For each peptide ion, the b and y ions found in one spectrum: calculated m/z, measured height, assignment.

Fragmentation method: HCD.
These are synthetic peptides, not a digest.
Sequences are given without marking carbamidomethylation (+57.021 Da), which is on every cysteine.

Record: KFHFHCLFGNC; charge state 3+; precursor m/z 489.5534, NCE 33
179.048;10000 = y1
276.171;900 = b2
293.091;500 = y2
349.182;600 = b5^2
413.230;1100 = b3
429.197;5098 = b6^2
485.739;7202 = b7^2
559.274;2700 = b8^2
560.298;1100 = b4
587.784;1700 = b9^2
644.806;700 = b10^2
697.357;1400 = b5
857.388;900 = b6
970.472;1000 = b7
1174.562;200 = b9

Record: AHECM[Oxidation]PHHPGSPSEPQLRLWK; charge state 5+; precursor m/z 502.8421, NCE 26
147.113;1200 = y1
209.103;2100 = b2
249.592;200 = b4^2
314.196;500 = y7^3
323.110;200 = b5^2
333.192;300 = y2
338.146;600 = b3
339.466;200 = b8^3
390.824;1801 = b10^3
418.572;6602 = y10^3
419.834;2900 = b11^3
422.264;300 = y6^2
440.165;300 = b7^2
446.276;100 = y3
447.582;500 = y11^3
452.185;200 = b12^3
470.790;10000 = y7^2
481.196;400 = b13^3
498.177;800 = b4
498.940;6802 = y13^3
508.695;7002 = b8^2
524.210;400 = b14^3
535.311;900 = y8^2
578.827;3899 = y9^2
585.732;1400 = b10^2
590.313;200 = y15^3
602.377;300 = y4
622.664;1100 = y16^3
627.354;7998 = y10^2
629.248;3401 = b11^2
645.212;300 = b5
670.870;1600 = y11^2
688.976;200 = b18^3
699.380;1300 = y12^2
715.461;400 = y5
721.290;700 = b13^2
747.907;700 = y13^2
785.812;300 = b14^2
843.520;200 = y6
879.324;900 = b7
940.573;1400 = y7
1016.383;300 = b8
1156.647;200 = y9

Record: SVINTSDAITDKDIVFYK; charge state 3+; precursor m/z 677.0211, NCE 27
147.113;800 = y1
187.108;3401 = b2
300.192;600 = b3
310.176;700 = y2
457.245;900 = y3
556.313;300 = y4
564.800;200 = y9^2
656.861;400 = y11^2
669.397;400 = y5
714.374;500 = y12^2
757.891;2100 = y13^2
784.424;300 = y6
808.414;4299 = y14^2
865.436;8398 = y15^2
901.463;500 = b9
912.519;500 = y7
921.978;10000 = y16^2
1128.594;900 = y9
1241.678;400 = y10
1312.715;200 = y11
1427.742;200 = y12
1514.774;200 = y13
1615.821;100 = y14

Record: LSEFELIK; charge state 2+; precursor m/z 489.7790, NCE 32
147.113;1300 = y1
201.123;2200 = b2
260.197;1801 = y2
330.166;200 = b3
373.281;1700 = y3
477.234;100 = b4
502.324;1000 = y4
606.277;2000 = b5
649.392;3000 = y5
719.361;500 = b6
778.435;4600 = y6
865.467;10000 = y7

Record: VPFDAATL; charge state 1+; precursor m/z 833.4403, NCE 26
197.128;1899 = b2
233.150;500 = y2
344.197;1500 = b3
459.224;4700 = b4
490.251;300 = y5
530.261;6299 = b5
601.298;10000 = b6
637.319;300 = y6
702.346;4800 = b7
734.372;3799 = y7

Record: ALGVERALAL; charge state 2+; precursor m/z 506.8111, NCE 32
132.102;1000 = y1
185.128;1600 = b2
203.139;1000 = y2
242.150;800 = b3
543.361;400 = y5
626.362;700 = b6
672.404;1801 = y6
697.399;1500 = b7
771.472;800 = y7
810.483;1400 = b8
828.494;10000 = y8
881.520;900 = b9
941.578;200 = y9

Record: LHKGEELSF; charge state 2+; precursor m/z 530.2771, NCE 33
166.086;9399 = y1
251.150;4900 = b2
253.118;10000 = y2
404.222;1400 = b7^2
694.352;3601 = b6
807.436;3701 = b7
809.404;2100 = y7
894.468;1300 = b8
946.463;900 = y8

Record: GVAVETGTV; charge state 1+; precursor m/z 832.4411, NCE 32
118.086;200 = y1
157.097;1700 = b2
219.134;800 = y2
228.134;10000 = b3
276.155;600 = y3
327.203;2800 = b4
377.203;900 = y4
456.245;1100 = b5
506.246;600 = y5
557.293;700 = b6
605.314;400 = y6
614.314;400 = b7
715.362;500 = b8

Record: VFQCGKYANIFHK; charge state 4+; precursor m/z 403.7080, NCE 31
147.113;5801 = y1
247.144;2300 = b2
272.666;900 = y4^2
284.172;10000 = y2
431.240;9600 = y3
446.737;900 = y7^2
539.296;3301 = y9^2
544.324;4099 = y4
619.311;8901 = y10^2
658.367;3501 = y5
683.340;1500 = y11^2
729.404;4700 = y6
892.468;5698 = y7
954.450;1700 = b8

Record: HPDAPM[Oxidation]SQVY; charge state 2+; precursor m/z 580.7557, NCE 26
182.081;3201 = y1
235.119;300 = b2
259.622;400 = b5^2
281.150;3201 = y2
333.139;3999 = b6^2
376.655;1899 = b7^2
421.183;1200 = b4
440.685;5898 = b8^2
490.219;5498 = b9^2
496.240;200 = y4
518.236;200 = b5
665.271;4199 = b6
740.328;300 = y6
752.303;900 = b7
880.362;10000 = b8
979.430;3101 = b9

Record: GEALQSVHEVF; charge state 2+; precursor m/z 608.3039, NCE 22
166.086;10000 = y1
187.071;5601 = b2
258.108;9800 = b3
265.155;800 = y2
371.193;4399 = b4
394.197;200 = y3
411.709;100 = b8^2
423.211;600 = y7^2
476.230;4500 = b9^2
479.753;1500 = y8^2
499.251;2300 = b5
515.272;1700 = y9^2
525.764;6201 = b10^2
531.256;3101 = y4
579.793;100 = y10^2
586.283;600 = b6
630.325;1200 = y5
685.352;700 = b7
717.357;5698 = y6
822.410;500 = b8
845.415;6602 = y7
951.453;3899 = b9
958.499;2700 = y8
1029.536;2800 = y9
1050.521;7798 = b10

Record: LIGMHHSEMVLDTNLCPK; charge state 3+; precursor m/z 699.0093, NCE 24
227.175;1154 = b2
244.166;1731 = y2
404.196;1346 = y3
453.219;1538 = b8^2
480.745;1538 = y8^2
517.280;769 = y4
518.739;5962 = b9^2
568.273;10000 = b10^2
624.815;3462 = b11^2
631.323;1731 = y5
682.328;3655 = b12^2
732.371;3269 = y6
732.852;961 = b13^2
789.874;961 = b14^2
846.416;961 = b15^2
847.398;8076 = y7
905.430;769 = b8
906.416;769 = y15^2
926.431;1346 = b16^2
934.926;6729 = y16^2
960.482;6538 = y8
991.468;385 = y17^2
1036.470;1731 = b9
1059.550;961 = y9
1135.539;1923 = b10

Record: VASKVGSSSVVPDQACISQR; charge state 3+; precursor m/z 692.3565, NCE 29
171.113;600 = b2
175.119;300 = y1
303.178;300 = y2
390.210;1100 = y3
402.217;400 = b9^2
451.751;300 = b10^2
485.308;400 = b5
503.294;300 = y4
537.753;8799 = y9^2
587.288;1200 = y10^2
663.324;1400 = y5
716.394;400 = b8
734.361;1899 = y6
803.426;2100 = b9
845.415;300 = y16^2
862.420;1801 = y7
902.494;3401 = b10
977.447;1300 = y8
1001.563;2300 = b11
1074.500;10000 = y9
1173.568;300 = y10